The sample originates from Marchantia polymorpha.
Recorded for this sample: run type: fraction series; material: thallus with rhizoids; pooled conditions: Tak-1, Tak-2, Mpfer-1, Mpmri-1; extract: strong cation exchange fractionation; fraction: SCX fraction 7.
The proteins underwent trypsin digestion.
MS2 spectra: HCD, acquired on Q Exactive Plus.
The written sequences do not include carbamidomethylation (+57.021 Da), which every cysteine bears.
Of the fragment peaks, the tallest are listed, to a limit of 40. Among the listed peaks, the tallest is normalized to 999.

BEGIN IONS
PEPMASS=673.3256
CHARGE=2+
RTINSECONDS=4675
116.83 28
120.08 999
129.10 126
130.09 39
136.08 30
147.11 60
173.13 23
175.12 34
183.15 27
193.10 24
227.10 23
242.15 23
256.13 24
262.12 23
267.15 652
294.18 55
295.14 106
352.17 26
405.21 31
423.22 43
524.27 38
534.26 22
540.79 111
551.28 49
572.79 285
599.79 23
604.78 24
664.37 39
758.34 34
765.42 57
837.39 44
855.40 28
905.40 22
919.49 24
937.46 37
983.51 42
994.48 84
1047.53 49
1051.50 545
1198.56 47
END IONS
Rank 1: FFGGGDTLQEFK
Reliability: 99%
Not ruled out: n/a
Mods: none | Elemental formula: C63H88N14O19 | Theoretical neutral mass: 1344.6350 Da | Explained intensity: 77% | Bond coverage: 10 of 11 | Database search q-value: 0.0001 | Observed mass: 1344.637 Da | Residues whose order the peaks leave open: G5-D6
Ions assigned:
imm. F 120.08
a2 267.15
y10 1051.50
y1-18 129.10
b2 295.14
y9 994.48
y1 147.11
y6 765.42
y2 294.18
y4 551.28
y11 1198.56
y3 423.22
y5 664.37
y1-17 130.09
y8 937.46
y3-18 405.21
b3 352.17
internal LQ 242.15
y11^2 599.79
internal FGG 262.12
y4-17 534.26